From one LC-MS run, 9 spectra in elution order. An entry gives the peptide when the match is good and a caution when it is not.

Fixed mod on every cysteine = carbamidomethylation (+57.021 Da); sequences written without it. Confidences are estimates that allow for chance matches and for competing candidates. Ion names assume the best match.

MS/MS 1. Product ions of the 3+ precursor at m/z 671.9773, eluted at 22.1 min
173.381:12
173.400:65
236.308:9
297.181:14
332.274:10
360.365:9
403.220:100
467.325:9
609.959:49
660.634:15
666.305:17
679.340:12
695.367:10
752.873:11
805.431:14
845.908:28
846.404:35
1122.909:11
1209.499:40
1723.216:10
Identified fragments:
- y4++, 297.181
- y6+, 805.431
- y6++, 403.220
- y12++, 679.340
- y13++, 752.873
- y15++, 845.908
- y16+++, 609.959
- b12+, 1209.499
- precursor-NH3+++, 666.305
- y15++ M+1, 846.404
Likeliest peptide: GEHGEFHGVSGDPDYVRR - 0.90
Mods: none

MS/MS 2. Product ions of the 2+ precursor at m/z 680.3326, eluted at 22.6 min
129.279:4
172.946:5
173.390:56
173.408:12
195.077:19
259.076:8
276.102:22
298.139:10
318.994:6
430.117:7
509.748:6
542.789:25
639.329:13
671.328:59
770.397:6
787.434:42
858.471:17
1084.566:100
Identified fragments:
- y8+, 787.434
- y9+, 858.471
- y11+, 1084.566
- y11++, 542.789
- b2+, 276.102
- b2-NH3+, 259.076
- precursor-H2O++, 671.328
- internal-PEA, 298.139
Likeliest peptide: QM[Oxidation]PEAPSLANSAK - 0.90
Mods: oxidation on M2

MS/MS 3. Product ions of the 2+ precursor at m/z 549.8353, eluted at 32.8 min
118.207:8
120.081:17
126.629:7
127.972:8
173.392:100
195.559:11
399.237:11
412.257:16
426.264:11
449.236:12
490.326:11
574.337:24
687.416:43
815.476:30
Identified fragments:
- y5+, 574.337
- y6+, 687.416
- y7+, 815.476
- b4+, 412.257
- y7-H2O++, 399.237
Likeliest peptide: LGLQLQVTAR - 0.90
Mods: none

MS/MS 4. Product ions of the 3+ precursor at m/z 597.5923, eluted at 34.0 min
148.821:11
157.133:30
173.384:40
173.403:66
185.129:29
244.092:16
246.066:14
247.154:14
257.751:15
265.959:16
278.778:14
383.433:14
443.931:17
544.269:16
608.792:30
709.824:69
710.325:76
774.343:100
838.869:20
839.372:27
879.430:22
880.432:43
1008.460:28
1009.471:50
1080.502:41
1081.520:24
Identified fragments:
- y8++, 544.269
- y9++, 608.792
- y11++, 709.824
- y12++, 774.343
- y13++, 838.869
- b3+, 244.092
- y11++ M+1, 710.325
- y13++ M+1, 839.372
Likeliest peptide: GGEESDEFREAFFDR - 0.90
Mods: none

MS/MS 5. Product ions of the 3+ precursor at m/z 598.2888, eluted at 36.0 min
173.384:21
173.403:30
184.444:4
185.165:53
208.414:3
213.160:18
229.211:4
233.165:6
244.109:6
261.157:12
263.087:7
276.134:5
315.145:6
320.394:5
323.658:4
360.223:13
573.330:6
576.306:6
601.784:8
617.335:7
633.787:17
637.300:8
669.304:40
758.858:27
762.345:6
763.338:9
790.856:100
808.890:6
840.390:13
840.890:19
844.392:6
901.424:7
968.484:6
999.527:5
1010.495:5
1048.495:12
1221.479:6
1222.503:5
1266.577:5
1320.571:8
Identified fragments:
- y3+, 261.157
- y4+, 360.223
- y6+, 576.306
- y9+, 901.424
- y10+, 1048.495
- y12+, 1266.577
- y12++, 633.787
- y13++, 669.304
- y14++, 762.345
- y15++, 790.856
- y16++, 840.390
- b2+, 213.160
- y12-CH4SO++, 601.784
- y13-NH3+, 1320.571
- y15-CH4SO++, 758.858
- a2+, 185.165
- internal-GW, 244.109
- internal-GWA, 315.145
- y16++ M+1, 840.890
Likeliest peptide: IVGWAAM[Oxidation]FGHMTDVGGK - 0.99
Mods: oxidation on M7

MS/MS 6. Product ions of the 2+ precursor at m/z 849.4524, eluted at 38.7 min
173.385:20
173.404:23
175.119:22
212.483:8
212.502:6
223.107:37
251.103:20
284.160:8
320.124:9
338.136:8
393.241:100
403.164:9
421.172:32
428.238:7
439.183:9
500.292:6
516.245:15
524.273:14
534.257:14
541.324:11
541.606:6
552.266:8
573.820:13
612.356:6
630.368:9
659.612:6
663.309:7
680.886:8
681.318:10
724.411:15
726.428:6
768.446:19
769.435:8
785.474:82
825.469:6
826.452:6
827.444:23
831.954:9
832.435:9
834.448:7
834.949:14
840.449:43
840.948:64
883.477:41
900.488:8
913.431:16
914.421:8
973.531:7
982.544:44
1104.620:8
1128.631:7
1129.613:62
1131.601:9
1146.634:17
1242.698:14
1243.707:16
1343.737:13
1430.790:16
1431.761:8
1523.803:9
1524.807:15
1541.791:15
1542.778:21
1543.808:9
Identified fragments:
- y1+, 175.119
- y6+, 785.474
- y7+, 900.488
- y8++, 500.292
- y9+, 1146.634
- y9++, 573.820
- y10++, 630.368
- y11++, 680.886
- y12++, 724.411
- b2+, 251.103
- b3+, 338.136
- b4+, 439.183
- b5+, 552.266
- b8+, 913.431
- b13+, 1523.803
- y3-NH3+, 428.238
- y4-NH3+, 541.324
- y6-NH3+, 768.446
- y7-NH3+, 883.477
- y8-NH3+, 982.544
- y9-H2O+, 1128.631
- y9-NH3+, 1129.613
- y10-NH3+, 1242.698
- y11-NH3+, 1343.737
- y12-NH3+, 1430.790
- b3-H2O+, 320.124
- b4-H2O+, 421.172
- b5-H2O+, 534.257
- b6-H2O+, 681.318
- a2+, 223.107
- a5+, 524.273
- precursor-H2O++, 840.449
- precursor-NH3++, 840.948
- y10-NH3+ M+1, 1243.707
- b13+ M+1, 1524.807
Likeliest peptide: SYSTLFVDNILNRR - 0.99
Mods: none

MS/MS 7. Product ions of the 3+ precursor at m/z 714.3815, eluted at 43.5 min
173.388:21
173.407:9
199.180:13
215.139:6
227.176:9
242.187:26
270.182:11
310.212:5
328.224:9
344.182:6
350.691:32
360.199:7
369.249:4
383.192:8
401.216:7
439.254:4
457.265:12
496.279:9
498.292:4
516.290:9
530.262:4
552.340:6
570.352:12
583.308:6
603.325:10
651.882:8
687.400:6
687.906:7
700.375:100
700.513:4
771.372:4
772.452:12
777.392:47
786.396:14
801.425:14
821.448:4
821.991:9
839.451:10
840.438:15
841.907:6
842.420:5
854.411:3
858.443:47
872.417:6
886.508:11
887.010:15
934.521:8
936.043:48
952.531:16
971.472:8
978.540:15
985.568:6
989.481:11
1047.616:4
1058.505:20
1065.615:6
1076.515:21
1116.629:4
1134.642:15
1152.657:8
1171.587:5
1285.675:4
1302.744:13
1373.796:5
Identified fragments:
- y4+, 360.199
- y6+, 516.290
- y7+, 603.325
- y8+, 700.375
- y8++, 350.691
- y9+, 801.425
- y9++, 401.216
- y10+, 858.443
- y11+, 989.481
- y12+, 1076.515
- y17++, 786.396
- b2+, 227.176
- b3+, 328.224
- b5+, 570.352
- b8+, 839.451
- b9+, 952.531
- b10+, 1065.615
- b11+, 1152.657
- y10-H2O+, 840.438
- y11-H2O+, 971.472
- y12-H2O+, 1058.505
- y13-H2O+, 1171.587
- y17-H2O++, 777.392
- y18-H2O++, 841.907
- b3-H2O+, 310.212
- b5-H2O+, 552.340
- b8-H2O+, 821.448
- b9-H2O+, 934.521
- b10-H2O+, 1047.616
- b11-H2O+, 1134.642
- a2+, 199.180
- internal-LT, 215.139
- internal-TLE, 344.182
- internal-PGDL, 383.192
- internal-LTLE, 457.265
- internal-PGDLL, 496.279
- internal-PGDLLS, 583.308
Likeliest peptide: ILTLEPGDLLSMGTPSGVGAGR - 0.95
Mods: none

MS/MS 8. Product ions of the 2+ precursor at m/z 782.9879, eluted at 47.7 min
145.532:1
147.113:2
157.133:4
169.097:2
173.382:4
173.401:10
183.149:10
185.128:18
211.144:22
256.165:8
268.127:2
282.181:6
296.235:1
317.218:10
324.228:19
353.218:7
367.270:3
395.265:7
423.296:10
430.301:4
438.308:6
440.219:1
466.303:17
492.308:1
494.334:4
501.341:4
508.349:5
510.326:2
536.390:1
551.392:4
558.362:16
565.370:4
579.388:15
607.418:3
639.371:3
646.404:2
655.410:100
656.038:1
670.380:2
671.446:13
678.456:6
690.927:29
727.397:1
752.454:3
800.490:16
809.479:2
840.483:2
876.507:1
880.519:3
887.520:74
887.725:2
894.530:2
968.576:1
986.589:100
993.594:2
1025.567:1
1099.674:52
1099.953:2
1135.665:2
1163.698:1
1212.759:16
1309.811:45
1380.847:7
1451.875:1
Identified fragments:
- y1+, 147.113
- y3+, 317.218
- y4+, 430.301
- y5+, 501.341
- y6+, 558.362
- y7+, 671.446
- y8+, 800.490
- y9+, 887.520
- y10+, 986.589
- y11+, 1099.674
- y12+, 1212.759
- y13+, 1309.811
- y13++, 655.410
- y14+, 1380.847
- y14++, 690.927
- y15+, 1451.875
- b2+, 185.128
- b3+, 256.165
- b4+, 353.218
- b5+, 466.303
- b6+, 579.388
- b7+, 678.456
- b9+, 894.530
- b12+, 1135.665
- y10-H2O+, 968.576
- y13-H2O++, 646.404
- a2+, 157.133
- a5+, 438.308
- a6+, 551.392
- internal-AP, 169.097
- internal-PL-CO, 183.149
- internal-PL, 211.144
- internal-APL, 282.181
- internal-PLI, 324.228
- internal-APLI, 395.265
- internal-PLIV, 423.296
- internal-PLIVS, 510.326
- internal-PLIVSE, 639.371
Likeliest peptide: LAAPLIVSELGAIGIK - 0.99
Mods: none

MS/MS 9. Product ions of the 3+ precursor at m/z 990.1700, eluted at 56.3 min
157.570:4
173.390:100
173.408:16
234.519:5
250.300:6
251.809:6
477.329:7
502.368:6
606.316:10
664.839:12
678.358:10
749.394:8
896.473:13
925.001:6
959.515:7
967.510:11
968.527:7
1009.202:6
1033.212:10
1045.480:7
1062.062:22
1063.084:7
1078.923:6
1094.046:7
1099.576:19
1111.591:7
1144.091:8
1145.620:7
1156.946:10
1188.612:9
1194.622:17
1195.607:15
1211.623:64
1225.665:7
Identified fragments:
- y6+, 678.358
- y7+, 749.394
- y8+, 896.473
- y9+, 967.510
- y11+, 1211.623
- y11++, 606.316
- b10+, 1045.480
Likeliest peptide: DVGDIDTSIELLGASSALPFAFAPTGFTR - 0.60; something unlisted - 0.40

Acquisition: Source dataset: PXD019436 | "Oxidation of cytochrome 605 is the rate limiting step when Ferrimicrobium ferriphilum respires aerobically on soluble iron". Taxonomy: Ferrimicrobium acidiphilum DSM 19497. Conditions of this sample: run type: fraction series; strain: DSM 19497; material: cells; fraction: basic reverse phase fraction 04. The protease used was trypsin. Fragmentation was carried out by HCD, with Orbitrap Fusion as the instrument.